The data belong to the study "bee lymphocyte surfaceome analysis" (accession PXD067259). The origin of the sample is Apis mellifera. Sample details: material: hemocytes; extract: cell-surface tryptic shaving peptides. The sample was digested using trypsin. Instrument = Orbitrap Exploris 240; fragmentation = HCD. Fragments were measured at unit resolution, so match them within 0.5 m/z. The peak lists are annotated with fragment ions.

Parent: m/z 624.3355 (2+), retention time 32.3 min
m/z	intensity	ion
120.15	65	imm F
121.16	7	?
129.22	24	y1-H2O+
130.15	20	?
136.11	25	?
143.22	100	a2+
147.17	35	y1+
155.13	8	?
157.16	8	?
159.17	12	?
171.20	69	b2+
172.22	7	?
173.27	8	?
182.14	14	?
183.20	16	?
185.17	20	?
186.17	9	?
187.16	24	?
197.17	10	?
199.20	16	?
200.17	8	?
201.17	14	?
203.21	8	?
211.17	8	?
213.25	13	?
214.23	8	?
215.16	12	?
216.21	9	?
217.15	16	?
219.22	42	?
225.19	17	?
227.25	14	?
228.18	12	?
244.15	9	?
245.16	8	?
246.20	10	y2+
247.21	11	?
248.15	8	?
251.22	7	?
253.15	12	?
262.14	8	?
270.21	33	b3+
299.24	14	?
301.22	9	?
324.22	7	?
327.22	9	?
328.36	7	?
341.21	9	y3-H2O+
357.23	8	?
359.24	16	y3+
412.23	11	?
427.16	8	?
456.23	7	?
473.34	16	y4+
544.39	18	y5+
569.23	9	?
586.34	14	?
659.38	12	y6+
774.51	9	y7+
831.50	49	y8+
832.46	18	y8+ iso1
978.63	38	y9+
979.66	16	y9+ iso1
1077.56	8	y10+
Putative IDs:
1. GIVFGDDANLVK (very high)
Modifications: none | Explained intensity: 49% | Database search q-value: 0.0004 | Protein's organism: Apis mellifera | Precursor neutral mass: 1246.656 Da | Termini: one end was not made by the enzyme